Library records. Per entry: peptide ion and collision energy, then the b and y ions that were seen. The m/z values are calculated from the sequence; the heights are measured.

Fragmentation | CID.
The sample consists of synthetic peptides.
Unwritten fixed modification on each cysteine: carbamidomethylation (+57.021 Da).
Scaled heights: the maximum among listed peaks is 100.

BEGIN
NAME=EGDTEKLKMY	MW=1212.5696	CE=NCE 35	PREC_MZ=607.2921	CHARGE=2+
Peak m/z | Int. | ion
182.081 | 11 | y1
313.122 | 46 | y2
387.187 | 5 | b7++
441.217 | 16 | y3
451.235 | 8 | b8++
456.747 | 22 | y7++
514.260 | 14 | y8++
516.755 | 100 | b9++
532.189 | 5 | b5
542.771 | 30 | y9++
554.301 | 11 | y4
660.284 | 5 | b6
682.396 | 16 | y5
773.368 | 19 | b7
811.438 | 8 | y6
901.463 | 35 | b8
912.486 | 8 | y7
1032.503 | 16 | b9
END

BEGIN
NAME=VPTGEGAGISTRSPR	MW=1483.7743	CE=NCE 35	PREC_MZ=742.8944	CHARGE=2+
Peak m/z | Int. | ion
272.172 | 8 | y2
298.176 | 2 | b3
355.198 | 3 | b4
359.204 | 14 | y3
408.738 | 3 | y7++
437.249 | 5 | y8++
472.767 | 9 | y9++
484.240 | 12 | b5
501.278 | 100 | y10++
515.305 | 5 | y4
541.262 | 3 | b6
563.796 | 4 | b12++
565.799 | 5 | y11++
594.310 | 19 | y12++
607.312 | 4 | b13++
612.299 | 6 | b7
616.353 | 7 | y5
644.834 | 34 | y13++
655.839 | 10 | b14++
669.320 | 14 | b8
693.360 | 56 | y14++
703.385 | 20 | y6
782.404 | 6 | b9
816.469 | 5 | y7
869.436 | 2 | b10
873.490 | 8 | y8
944.527 | 5 | y9
970.484 | 2 | b11
1001.549 | 16 | y10
1126.585 | 19 | b12
1130.591 | 1 | y11
1187.613 | 3 | y12
1213.617 | 11 | b13
1288.660 | 3 | y13
1310.670 | 7 | b14
END

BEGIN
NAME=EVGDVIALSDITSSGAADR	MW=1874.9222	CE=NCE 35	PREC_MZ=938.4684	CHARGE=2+
Peak m/z | Int. | ion
290.146 | 2 | y2
361.183 | 6 | y3
401.167 | 2 | b4
432.220 | 6 | y4
439.222 | 1 | y9++
489.242 | 16 | y5
496.736 | 4 | y10++
500.235 | 7 | b5
576.274 | 25 | y6
596.794 | 4 | y12++
613.319 | 10 | b6
632.312 | 2 | y13++
663.306 | 39 | y7
684.356 | 21 | b7
688.854 | 4 | y14++
738.389 | 5 | y15++
764.353 | 46 | y8
795.902 | 1 | y16++
797.440 | 28 | b8
824.413 | 9 | y17++
873.947 | 5 | y18++
877.437 | 16 | y9
884.472 | 23 | b9
992.464 | 40 | y10
999.499 | 9 | b10
1079.496 | 100 | y11
1112.583 | 19 | b11
1192.580 | 46 | y12
1213.631 | 15 | b12
1263.618 | 65 | y13
1300.663 | 9 | b13
1376.702 | 25 | y14
1387.695 | 6 | b14
1444.717 | 2 | b15
1475.770 | 3 | y15
1515.754 | 6 | b16
1586.791 | 3 | b17
1701.818 | 4 | b18
END

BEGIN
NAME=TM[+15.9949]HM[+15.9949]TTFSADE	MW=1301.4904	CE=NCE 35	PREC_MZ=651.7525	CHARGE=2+
Peak m/z | Int. | ion
263.087 | 31 | y2
317.620 | 3 | b5++
334.124 | 7 | y3
368.144 | 3 | b6++
386.149 | 3 | b3
421.157 | 30 | y4
441.678 | 6 | b7++
485.194 | 13 | b8++
520.712 | 13 | b9++
527.711 | 6 | y9++
533.185 | 13 | b4
568.225 | 25 | y5
578.226 | 100 | b10++
601.229 | 12 | y10++
634.232 | 46 | b5
669.273 | 7 | y6
735.280 | 25 | b6
770.320 | 6 | y7
882.348 | 66 | b7
917.356 | 3 | y8
969.380 | 27 | b8
1040.418 | 46 | b9
1054.415 | 4 | y9
1155.445 | 9 | b10
END

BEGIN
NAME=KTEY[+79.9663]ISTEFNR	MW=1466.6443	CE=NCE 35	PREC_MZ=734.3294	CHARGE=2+
Peak m/z | Int. | ion
230.150 | 3 | b2
289.162 | 6 | y2
359.193 | 14 | b3
401.673 | 2 | b6++
433.722 | 1 | y7++
436.230 | 49 | y3
555.237 | 1 | y8++
565.273 | 22 | y4
590.252 | 2 | b9++
602.222 | 8 | b4
619.758 | 9 | y9++
647.274 | 4 | b10++
666.321 | 20 | y5
670.282 | 100 | y10++
715.306 | 45 | b5
753.353 | 78 | y6
802.338 | 6 | b6
866.437 | 35 | y7
903.386 | 8 | b7
1032.429 | 23 | b8
1109.466 | 38 | y8
1179.497 | 7 | b9
1238.509 | 24 | y9
1293.540 | 7 | b10
1339.557 | 54 | y10
END

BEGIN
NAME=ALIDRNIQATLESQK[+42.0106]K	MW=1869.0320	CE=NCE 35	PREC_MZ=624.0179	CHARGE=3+
Peak m/z | Int. | ion
185.128 | 2 | b2
298.213 | 2 | b3
317.218 | 6 | y2
387.721 | 5 | y6++
398.737 | 4 | b7++
413.239 | 1 | b4
438.245 | 6 | y7++
445.277 | 11 | y3
462.767 | 15 | b8++
473.764 | 7 | y8++
498.285 | 14 | b9++
532.309 | 44 | y4
537.793 | 7 | y9++
548.809 | 38 | b10++
569.341 | 2 | b5
594.335 | 3 | y10++
605.351 | 30 | b11++
661.352 | 100 | y5
669.872 | 26 | b12++
683.383 | 4 | b6
713.388 | 14 | b13++
729.407 | 2 | y12++
774.436 | 24 | y6
777.418 | 16 | b14++
786.921 | 10 | y13++
796.468 | 12 | b7
843.463 | 35 | y14++
862.471 | 32 | b15++
875.483 | 14 | y7
924.526 | 10 | b8
946.520 | 15 | y8
995.563 | 8 | b9
1074.579 | 3 | y9
1096.611 | 5 | b10
1209.695 | 1 | b11
END

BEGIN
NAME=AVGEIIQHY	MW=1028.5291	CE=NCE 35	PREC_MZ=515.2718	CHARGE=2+
Peak m/z | Int. | ion
171.113 | 16 | b2
182.081 | 3 | y1
228.134 | 4 | b3
319.140 | 14 | y2
337.187 | 1 | y5++
357.177 | 17 | b4
424.735 | 17 | b8++
430.219 | 20 | y7++
447.199 | 17 | y3
470.261 | 25 | b5
479.753 | 7 | y8++
560.283 | 55 | y4
583.345 | 14 | b6
673.367 | 40 | y5
711.404 | 7 | b7
802.409 | 6 | y6
848.462 | 9 | b8
859.431 | 100 | y7
END

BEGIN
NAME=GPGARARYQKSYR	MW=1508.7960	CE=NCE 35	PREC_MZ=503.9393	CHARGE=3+
Peak m/z | Int. | ion
175.119 | 18 | y1
333.693 | 27 | b7++
338.182 | 5 | y2
415.225 | 9 | b8++
422.719 | 14 | y6++
425.214 | 23 | y3
439.241 | 5 | b5
479.254 | 100 | b9++
536.288 | 23 | y8++
543.302 | 9 | b10++
553.309 | 23 | y4
586.818 | 9 | b11++
668.349 | 73 | b12++
678.368 | 36 | y11++
681.368 | 23 | y5
726.895 | 9 | y12++
844.431 | 23 | y6
END

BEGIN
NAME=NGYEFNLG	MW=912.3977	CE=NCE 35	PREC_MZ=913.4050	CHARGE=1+
Peak m/z | Int. | ion
335.135 | 2 | b3
450.235 | 5 | y4
464.178 | 5 | b4
579.277 | 5 | y5
611.246 | 11 | b5
725.289 | 16 | b6
742.341 | 4 | y6
799.362 | 4 | y7
838.373 | 100 | b7
END

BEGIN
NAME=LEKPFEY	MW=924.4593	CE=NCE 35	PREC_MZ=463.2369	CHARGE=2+
Peak m/z | Int. | ion
182.081 | 43 | y1
243.134 | 40 | b2
311.124 | 3 | y2
371.229 | 4 | b3
372.700 | 20 | b6++
406.695 | 2 | y6++
555.245 | 23 | y4
615.350 | 10 | b5
683.340 | 100 | y5
744.393 | 74 | b6
812.383 | 17 | y6
END